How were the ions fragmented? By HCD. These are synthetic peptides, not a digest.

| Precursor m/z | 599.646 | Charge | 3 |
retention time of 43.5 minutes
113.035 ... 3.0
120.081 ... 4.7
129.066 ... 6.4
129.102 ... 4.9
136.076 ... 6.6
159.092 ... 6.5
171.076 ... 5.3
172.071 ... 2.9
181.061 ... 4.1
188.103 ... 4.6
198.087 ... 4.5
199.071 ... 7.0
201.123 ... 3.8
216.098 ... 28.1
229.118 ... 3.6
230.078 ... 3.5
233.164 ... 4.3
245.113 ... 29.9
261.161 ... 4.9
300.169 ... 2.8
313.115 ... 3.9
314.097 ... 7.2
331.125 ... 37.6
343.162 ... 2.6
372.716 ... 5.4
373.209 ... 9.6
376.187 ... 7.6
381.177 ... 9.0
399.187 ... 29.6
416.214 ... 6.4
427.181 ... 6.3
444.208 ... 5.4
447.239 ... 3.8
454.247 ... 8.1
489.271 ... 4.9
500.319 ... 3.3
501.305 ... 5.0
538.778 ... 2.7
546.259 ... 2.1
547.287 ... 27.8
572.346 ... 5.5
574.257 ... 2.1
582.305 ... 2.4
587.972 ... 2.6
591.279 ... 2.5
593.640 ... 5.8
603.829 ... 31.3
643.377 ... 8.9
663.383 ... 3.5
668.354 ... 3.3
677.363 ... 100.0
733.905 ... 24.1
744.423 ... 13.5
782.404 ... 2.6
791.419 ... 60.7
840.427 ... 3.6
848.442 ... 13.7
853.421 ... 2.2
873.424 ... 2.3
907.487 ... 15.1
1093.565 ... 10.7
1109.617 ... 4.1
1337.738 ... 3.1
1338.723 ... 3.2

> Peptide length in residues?
15 residues long.

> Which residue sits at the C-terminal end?
Glutamate, E.

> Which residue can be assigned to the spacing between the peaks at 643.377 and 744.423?
Gap: 101.046 | Match: threonine (T) | Residue mass: 101.048

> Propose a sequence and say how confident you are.
TNDIFLWYTAAKKPE [confident, 99%]

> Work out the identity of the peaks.
245.11 [y2]; 373.21 [y3]; 501.31 [y4]; 643.38 [y6]; 744.42 [y7]; 372.72 [y7 2+]; 907.49 [y8]; 454.25 [y8 2+]; 1093.57 [y9]; 547.29 [y9 2+]; 603.83 [y10 2+]; 677.36 [y11 2+]; 733.91 [y12 2+]; 791.42 [y13 2+]; 848.44 [y14 2+]; 216.10 [b2]; 331.13 [b3]; 444.21 [b4]; 591.28 [b5]; 538.78 [y9-NH3 2+]; 668.35 [y11-H2O 2+]; 198.09 [b2-H2O]; 199.07 [b2-NH3]; 313.12 [b3-H2O]; 314.10 [b3-NH3]; 427.18 [b4-NH3]; 188.10 [a2]; 416.21 [a4]; 593.64 [parent-H2O 3+]; 201.12 [internal-DI-CO]; 229.12 [internal-DI]; 230.08 [internal-ND]; 233.16 [internal-IF-CO]; 261.16 [internal-IF]; 300.17 [internal-LW]; 343.16 [internal-NDI]; 376.19 [internal-DIF]; 447.24 [internal-FLW]; 489.27 [internal-DIFL]; 120.08 [immonium F]; 136.08 [immonium Y]; 159.09 [immonium W]

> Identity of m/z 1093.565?
m/z 1093.565: y9, the last 9 residues (WYTAAKKPE), charge 1+.

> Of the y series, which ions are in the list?
y2, y3, y4, y6, y7, y8, y9, y10, y11, y12, y13 and y14.

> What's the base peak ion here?
The m/z 677.363 peak is y11 2+, meaning the last 11 residues (FLWYTAAKKPE), charge 2+.